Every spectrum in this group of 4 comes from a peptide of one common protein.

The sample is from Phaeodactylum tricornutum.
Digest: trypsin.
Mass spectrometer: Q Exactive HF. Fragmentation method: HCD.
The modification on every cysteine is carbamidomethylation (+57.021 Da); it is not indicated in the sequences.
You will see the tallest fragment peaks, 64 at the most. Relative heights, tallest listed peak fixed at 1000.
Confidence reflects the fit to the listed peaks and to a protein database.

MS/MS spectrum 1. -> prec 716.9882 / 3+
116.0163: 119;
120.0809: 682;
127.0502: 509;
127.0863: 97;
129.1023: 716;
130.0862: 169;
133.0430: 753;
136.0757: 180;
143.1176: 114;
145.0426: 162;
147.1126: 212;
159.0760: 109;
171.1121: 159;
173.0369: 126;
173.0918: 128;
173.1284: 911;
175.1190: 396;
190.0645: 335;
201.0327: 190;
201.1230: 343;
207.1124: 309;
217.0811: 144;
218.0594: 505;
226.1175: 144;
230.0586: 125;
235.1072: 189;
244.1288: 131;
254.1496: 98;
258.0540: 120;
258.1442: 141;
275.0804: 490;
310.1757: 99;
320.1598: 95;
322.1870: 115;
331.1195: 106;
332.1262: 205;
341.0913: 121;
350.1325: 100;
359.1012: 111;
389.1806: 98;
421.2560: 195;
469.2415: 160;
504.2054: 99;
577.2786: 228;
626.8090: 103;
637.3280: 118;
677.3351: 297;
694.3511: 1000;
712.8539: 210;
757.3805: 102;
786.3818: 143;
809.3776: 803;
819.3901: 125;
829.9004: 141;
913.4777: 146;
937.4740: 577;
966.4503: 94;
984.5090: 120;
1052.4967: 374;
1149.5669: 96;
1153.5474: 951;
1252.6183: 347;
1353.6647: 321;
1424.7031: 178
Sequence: CGGTDSFATVTDKDGSEVFR (99%)
Peaks accounted for: 175.1190: y1, 322.1870: y2, 421.2560: y3, 637.3280: y5, 694.3511: y6, 809.3776: y7, 937.4740: y8, 469.2415: y8^2+, 1052.4967: y9, 1153.5474: y10, 577.2786: y10^2+, 1252.6183: y11, 626.8090: y11^2+, 1353.6647: y12, 677.3351: y12^2+, 1424.7031: y13, 712.8539: y13^2+, 786.3818: y14^2+, 829.9004: y15^2+, 966.4503: y18^2+, 218.0594: b2, 275.0804: b3, 133.0430: a1, 190.0645: a2, 159.0760: internal GT, 173.0918: internal AT, 173.1284: internal TV-CO, 201.1230: internal TV, 207.1124: internal SF-CO, 217.0811: internal TD, 235.1072: internal SF, 244.1288: internal DK, 320.1598: internal FAT, 332.1262: internal DSF-H2O, 350.1325: internal DSF, 120.0809: imm(F)

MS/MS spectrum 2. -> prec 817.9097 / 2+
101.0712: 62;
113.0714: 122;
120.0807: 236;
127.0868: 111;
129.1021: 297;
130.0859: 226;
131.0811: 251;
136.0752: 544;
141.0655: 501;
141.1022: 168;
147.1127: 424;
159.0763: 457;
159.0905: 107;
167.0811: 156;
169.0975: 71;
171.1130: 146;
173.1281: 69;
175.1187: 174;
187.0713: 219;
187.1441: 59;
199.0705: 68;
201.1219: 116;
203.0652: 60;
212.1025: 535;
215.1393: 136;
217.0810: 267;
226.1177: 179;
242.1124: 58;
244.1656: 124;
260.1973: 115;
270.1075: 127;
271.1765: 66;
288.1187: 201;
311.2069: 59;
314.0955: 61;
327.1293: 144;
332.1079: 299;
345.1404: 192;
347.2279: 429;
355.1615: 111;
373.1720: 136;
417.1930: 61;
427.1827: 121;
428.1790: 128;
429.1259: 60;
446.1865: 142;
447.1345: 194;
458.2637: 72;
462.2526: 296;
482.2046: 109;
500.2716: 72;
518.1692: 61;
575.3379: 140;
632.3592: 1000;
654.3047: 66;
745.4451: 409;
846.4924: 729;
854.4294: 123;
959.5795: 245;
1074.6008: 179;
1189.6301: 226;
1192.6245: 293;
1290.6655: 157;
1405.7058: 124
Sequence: GTADTDDITIGLDSIK (99%)
Peaks accounted for: 147.1127: y1, 260.1973: y2, 347.2279: y3, 462.2526: y4, 575.3379: y5, 632.3592: y6, 745.4451: y7, 846.4924: y8, 959.5795: y9, 1074.6008: y10, 1189.6301: y11, 1290.6655: y12, 1405.7058: y13, 159.0763: b2, 345.1404: b4, 446.1865: b5, 129.1021: y1-H2O, 130.0859: y1-NH3, 141.0655: b2-H2O, 212.1025: b3-H2O, 327.1293: b4-H2O, 428.1790: b5-H2O, 131.0811: a2, 171.1130: internal IG, 173.1281: internal SI-CO, 187.0713: internal AD, 187.1441: internal IT-CO, 199.0705: internal DT-H2O, 201.1219: internal SI, 203.0652: internal DS, 215.1393: internal IT, 217.0810: internal DT, 270.1075: internal TAD-H2O, 288.1187: internal TAD, 314.0955: internal DTD-H2O, 332.1079: internal DTD, 373.1720: internal GLDS, 447.1345: internal DTDD

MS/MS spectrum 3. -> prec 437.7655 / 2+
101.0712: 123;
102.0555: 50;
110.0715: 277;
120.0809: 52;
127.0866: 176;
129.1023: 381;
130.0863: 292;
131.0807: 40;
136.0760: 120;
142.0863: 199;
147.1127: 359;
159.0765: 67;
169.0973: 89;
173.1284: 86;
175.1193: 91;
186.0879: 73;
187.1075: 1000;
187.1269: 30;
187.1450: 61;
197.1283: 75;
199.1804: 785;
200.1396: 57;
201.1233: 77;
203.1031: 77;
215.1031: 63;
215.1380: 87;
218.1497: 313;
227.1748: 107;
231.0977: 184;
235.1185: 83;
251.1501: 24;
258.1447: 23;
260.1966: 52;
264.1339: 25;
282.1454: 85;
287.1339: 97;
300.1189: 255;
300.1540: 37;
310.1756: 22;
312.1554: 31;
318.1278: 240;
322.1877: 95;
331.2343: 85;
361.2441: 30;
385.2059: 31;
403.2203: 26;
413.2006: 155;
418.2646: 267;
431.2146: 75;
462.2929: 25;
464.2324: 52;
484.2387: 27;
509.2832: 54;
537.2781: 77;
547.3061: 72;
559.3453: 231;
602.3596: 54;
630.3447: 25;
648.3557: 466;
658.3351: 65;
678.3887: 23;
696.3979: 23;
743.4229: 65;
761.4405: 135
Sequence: LLTESIAK (99%)
Peaks accounted for: 147.1127: y1, 218.1497: y2, 331.2343: y3, 418.2646: y4, 547.3061: y5, 648.3557: y6, 761.4405: y7, 227.1748: b2, 129.1023: y1-H2O, 130.0863: y1-NH3, 200.1396: y2-H2O, 201.1233: y2-NH3, 630.3447: y6-H2O, 743.4229: y7-H2O, 199.1804: a2, 300.1189: internal TES-H2O, 318.1278: internal TES, 431.2146: internal LTES, 102.0555: imm(E)

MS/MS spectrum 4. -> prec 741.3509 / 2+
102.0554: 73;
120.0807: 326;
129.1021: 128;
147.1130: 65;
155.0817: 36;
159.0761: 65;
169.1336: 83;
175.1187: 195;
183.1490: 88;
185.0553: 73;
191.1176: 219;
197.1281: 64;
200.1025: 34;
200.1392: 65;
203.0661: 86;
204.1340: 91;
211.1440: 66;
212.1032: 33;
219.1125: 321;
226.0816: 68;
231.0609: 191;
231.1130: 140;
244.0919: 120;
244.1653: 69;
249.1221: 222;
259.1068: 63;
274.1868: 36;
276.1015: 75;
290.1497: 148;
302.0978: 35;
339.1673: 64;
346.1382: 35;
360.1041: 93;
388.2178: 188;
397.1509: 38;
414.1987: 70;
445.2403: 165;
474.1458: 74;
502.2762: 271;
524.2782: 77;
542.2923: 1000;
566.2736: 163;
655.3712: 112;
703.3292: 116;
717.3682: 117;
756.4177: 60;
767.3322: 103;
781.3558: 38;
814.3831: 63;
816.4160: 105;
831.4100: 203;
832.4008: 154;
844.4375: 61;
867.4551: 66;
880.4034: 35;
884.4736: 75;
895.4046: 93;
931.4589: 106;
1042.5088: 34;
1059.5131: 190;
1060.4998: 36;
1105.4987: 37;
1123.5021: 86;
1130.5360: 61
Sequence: EFSSM(+15.99)QTLPGPSGK (99%)
Peaks accounted for: 147.1130: y1, 204.1340: y2, 388.2178: y4, 445.2403: y5, 542.2923: y6, 655.3712: y7, 756.4177: y8, 884.4736: y9, 129.1021: y1-H2O, 524.2782: y6-H2O, 867.4551: y9-NH3, 259.1068: b2-H2O, 346.1382: b3-H2O, 102.0554: a1, 249.1221: a2, 339.1673: internal PGPS, 120.0807: imm(F)

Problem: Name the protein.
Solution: Gfo/Idh/MocA-like oxidoreductase N-terminal domain-containing protein (PHATRDRAFT_49287, B7GA38).

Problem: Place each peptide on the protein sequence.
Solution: GTADTDDITIGLDSIK (458-473), LLTESIAK (907-914), EFSSMQTLPGPSGK (1030-1043), CGGTDSFATVTDKDGSEVFR (1070-1089).

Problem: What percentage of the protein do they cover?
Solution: In residues: 58 of 1167, or 5%.